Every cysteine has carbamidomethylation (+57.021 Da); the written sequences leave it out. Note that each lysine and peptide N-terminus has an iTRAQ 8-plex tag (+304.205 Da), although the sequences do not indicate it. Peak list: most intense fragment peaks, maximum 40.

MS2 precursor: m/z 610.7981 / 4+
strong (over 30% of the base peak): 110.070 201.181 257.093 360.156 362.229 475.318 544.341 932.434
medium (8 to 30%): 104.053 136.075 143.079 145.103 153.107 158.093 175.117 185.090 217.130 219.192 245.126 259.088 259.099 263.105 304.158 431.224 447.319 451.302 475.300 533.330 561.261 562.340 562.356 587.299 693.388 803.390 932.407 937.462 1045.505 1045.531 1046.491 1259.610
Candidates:
#1 GISMEDPFDVIEESHQFR [99%]
Modifications: only the fixed ones; Elemental formula: C100[13C]7H162N27[15N]O35S; Calculated mass: 2439.1683 Da; Precursor mass error: -2.1 ppm; Matched intensity: 56%; Bonds covered: 11 of 17; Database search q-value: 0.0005; Taxon: Arachis hypogaea; Observed mass: 2439.163 Da; Order not shown by the fragments: E5-D6, P7-F8, D9-V10, E13-S14, H15-F17
Ion assignments: 104.053 imm M, 110.070 imm H, 158.093 y_1-NH3+, 175.117 y_1+, 245.126 PF internal, 263.105 FD internal, 360.156 DPF internal, 362.229 b_1+, 447.319 a_2+, 475.318 b_2+, 544.341 b_3-H2O+, 562.356 b_3+, 587.299 y_4+, 693.388 b_4+, 803.390 y_6+, 932.434 y_7+, 937.462 b_6+, 1045.505 y_8+, 1259.610 y_10+

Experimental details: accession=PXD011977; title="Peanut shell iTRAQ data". The sample under study is from Arachis hypogaea. Experimental condition: run type: fraction series; material: shell; extract: high-pH reversed-phase peptide fraction; itraq channels: mixed treatment conditions. Protein digestion was performed with trypsin. Acquisition was done on TripleTOF 5600.